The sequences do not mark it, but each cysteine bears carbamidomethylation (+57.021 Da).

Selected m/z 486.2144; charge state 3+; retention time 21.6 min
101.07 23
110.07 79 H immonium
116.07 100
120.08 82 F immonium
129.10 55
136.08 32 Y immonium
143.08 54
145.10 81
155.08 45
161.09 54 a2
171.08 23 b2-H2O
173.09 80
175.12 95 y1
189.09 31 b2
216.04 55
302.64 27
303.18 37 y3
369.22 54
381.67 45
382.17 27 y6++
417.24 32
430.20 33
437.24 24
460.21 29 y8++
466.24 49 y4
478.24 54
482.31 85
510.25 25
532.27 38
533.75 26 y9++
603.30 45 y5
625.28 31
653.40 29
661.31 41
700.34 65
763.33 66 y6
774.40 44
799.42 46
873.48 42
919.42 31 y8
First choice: STSDFGVCHYAGR (prob. 99%)
Modified residues: only the fixed ones; Calculated mass: 1455.6201 Da; Bond coverage: 8 of 12; Protein: Myosin heavy chain non muscle (EmuJ_000479300, A0A068Y5H6); Organism: Echinococcus multilocularis; Measured neutral mass: 1455.621 Da; Stretches of unproven order: S1-T2, S3-D4, G6-V7, A11-G12

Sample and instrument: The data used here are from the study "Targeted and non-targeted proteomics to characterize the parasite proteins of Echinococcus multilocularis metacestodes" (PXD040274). The sample derives from Echinococcus multilocularis. Experimental condition: material: metacestode vesicle tissue; method: nanoLC C18, Q Exactive, data-dependent label-free. The peptides result from digestion with trypsin. Ions fragmented via HCD.